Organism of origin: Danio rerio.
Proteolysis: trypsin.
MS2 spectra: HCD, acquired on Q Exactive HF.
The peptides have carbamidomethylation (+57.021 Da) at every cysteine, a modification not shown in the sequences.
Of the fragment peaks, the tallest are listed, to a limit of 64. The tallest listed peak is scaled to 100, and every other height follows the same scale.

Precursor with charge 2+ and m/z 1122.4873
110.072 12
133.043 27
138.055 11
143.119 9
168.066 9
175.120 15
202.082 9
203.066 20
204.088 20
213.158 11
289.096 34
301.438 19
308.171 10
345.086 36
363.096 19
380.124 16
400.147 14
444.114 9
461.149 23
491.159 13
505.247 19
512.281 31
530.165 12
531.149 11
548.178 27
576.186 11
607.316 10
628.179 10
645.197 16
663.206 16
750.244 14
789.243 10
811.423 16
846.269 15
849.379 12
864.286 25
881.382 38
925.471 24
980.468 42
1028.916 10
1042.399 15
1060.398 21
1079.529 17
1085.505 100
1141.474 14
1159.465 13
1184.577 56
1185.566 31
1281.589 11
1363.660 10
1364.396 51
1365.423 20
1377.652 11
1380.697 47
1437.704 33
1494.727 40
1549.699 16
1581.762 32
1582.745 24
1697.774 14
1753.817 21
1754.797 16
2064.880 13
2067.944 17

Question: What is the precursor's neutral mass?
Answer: That works out to 2242.960 Da: (m/z − 1.00728) × 2.

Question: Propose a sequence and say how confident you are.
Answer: DSCQGDSGGPVVCNGELHGIVS (prob. 0.99)

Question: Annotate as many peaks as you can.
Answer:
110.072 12 immonium H
133.043 27 immonium C(cam)
138.055 11 ?
143.119 9 ?
168.066 9 ?
175.120 15 ?
202.082 9 int SGG
203.066 20 b2
204.088 20 ?
213.158 11 int IV
289.096 34 int CQ
301.438 19 ?
308.171 10 int LHG
345.086 36 b3-H2O
363.096 19 b3
380.124 16 ?
400.147 14 ?
444.114 9 ?
461.149 23 ?
491.159 13 b4
505.247 19 ?
512.281 31 y5
530.165 12 b5-H2O
531.149 11 b5-NH3
548.178 27 b5
576.186 11 ?
607.316 10 ?
628.179 10 ?
645.197 16 b6-H2O
663.206 16 b6
750.244 14 b7
789.243 10 b8-H2O
811.423 16 y8
846.269 15 b9-H2O
849.379 12 ?
864.286 25 b9
881.382 38 ?
925.471 24 y9
980.468 42 ?
1028.916 10 ?
1042.399 15 b11-H2O
1060.398 21 b11
1079.529 17 ?
1085.505 100 y10
1141.474 14 b12-H2O
1159.465 13 b12
1184.577 56 y11
1185.566 31 ?
1281.589 11 ?
1363.660 10 y13-NH3
1364.396 51 ?
1365.423 20 ?
1377.652 11 ?
1380.697 47 y13
1437.704 33 y14
1494.727 40 y15
1549.699 16 ?
1581.762 32 y16
1582.745 24 ?
1697.774 14 ?
1753.817 21 y18
1754.797 16 ?
2064.880 13 ?
2067.944 17 ?

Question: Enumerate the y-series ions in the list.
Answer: y5, y8, y9, y10, y11, y13, y14, y15, y16 and y18.

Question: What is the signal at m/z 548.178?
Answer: It is b5 at m/z 548.178: the first 5 residues (DSCQG), charge 1+.

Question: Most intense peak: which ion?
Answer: m/z 1085.505 represents y10, namely the last 10 residues (CNGELHGIVS), charge 1+.